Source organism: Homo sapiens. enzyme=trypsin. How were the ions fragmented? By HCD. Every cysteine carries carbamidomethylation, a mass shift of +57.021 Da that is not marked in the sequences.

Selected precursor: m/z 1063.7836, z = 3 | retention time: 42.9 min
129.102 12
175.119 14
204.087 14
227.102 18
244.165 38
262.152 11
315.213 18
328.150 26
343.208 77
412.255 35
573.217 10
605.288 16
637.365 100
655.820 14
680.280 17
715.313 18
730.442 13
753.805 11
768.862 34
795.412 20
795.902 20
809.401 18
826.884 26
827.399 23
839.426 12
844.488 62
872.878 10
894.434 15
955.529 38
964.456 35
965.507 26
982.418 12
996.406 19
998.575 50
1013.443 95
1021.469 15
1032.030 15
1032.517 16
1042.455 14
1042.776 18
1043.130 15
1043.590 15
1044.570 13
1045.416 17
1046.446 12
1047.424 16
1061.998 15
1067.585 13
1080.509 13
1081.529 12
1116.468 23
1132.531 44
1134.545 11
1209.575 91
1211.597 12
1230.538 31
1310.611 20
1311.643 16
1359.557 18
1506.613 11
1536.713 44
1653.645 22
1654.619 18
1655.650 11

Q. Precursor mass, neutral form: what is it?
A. That works out to 3188.329 Da: (m/z − 1.00728) × 3.

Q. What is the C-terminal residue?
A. Lysine, i.e. K.

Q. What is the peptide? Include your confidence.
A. RSVPCDSNEANEM(ox)M(ox)PETPTGDSDPQPAPK (confident, 99%)

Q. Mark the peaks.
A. {"244.17": "y2+", "412.26": "y4+", "637.37": "y6+", "839.43": "y8+", "1209.58": "y12+", "605.29": "y12++", "1310.61": "y13+", "655.82": "y13++", "1536.71": "y15+", "768.86": "y15++", "343.21": "b3+", "715.31": "b6+", "1045.42": "b9+", "1116.47": "b10+", "1230.54": "b11+", "1359.56": "b12+", "680.28": "b12++", "1506.61": "b13+", "753.81": "b13++", "1653.65": "b14+", "129.10": "y1-H2O+", "262.15": "y5-NH3++", "315.21": "a3+", "1042.46": "precursor-CH4SO+++", "227.10": "internal-PE", "328.15": "internal-PET", "573.22": "internal-PTGDSD"}

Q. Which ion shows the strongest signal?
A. The signal at m/z 637.365 is annotated y6+: the last 6 residues (PQPAPK), charge 1+.

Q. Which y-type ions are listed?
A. y2, y4, y6, y8, y12, y13 and y15.

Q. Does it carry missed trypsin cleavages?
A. Missed sites: 1, after R1.